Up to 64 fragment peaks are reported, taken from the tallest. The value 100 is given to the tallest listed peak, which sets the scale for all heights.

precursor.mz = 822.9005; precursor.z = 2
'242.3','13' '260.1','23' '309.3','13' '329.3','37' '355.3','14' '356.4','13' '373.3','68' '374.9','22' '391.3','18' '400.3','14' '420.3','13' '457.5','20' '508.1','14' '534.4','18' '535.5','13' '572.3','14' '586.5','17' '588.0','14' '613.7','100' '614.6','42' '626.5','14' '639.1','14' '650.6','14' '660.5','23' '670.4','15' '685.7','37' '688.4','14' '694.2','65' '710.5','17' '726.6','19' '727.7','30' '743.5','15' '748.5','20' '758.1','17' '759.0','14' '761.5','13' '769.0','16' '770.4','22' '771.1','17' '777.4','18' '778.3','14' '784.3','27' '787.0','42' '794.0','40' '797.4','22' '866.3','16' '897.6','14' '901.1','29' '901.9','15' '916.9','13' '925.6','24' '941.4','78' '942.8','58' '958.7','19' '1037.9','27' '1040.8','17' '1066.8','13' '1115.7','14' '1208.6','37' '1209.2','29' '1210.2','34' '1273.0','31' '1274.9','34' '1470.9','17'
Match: AGMC[+57.0215]PAVGSSPTRPTR
ID confidence: 0.99
Modifications: carbamidomethylation on C4
Calculated monoisotopic mass: 1643.7872 Da
Explained intensity: 22%
Backbone bonds with an ion: 6 of 15
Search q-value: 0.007
Protein's organism: Gallus gallus
Neutral mass: 1643.786 Da
Fragment assignments:
  242.3 b3-18
  260.1 b3
  355.3 y3-18
  373.3 y3
  420.3 b4
  613.7 y12^2+
  685.7 b14^2+
  710.5 y6-17
  797.4 y7-17
  958.7 y9
  1470.9 b15

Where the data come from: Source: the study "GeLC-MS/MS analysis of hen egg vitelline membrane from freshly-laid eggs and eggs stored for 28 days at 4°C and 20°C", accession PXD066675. Source organism: Gallus gallus. Enzyme used for proteolysis: trypsin. Analysis was carried out on LTQ Orbitrap Velos. Low-resolution MS/MS; allow 0.5 m/z on fragment masses.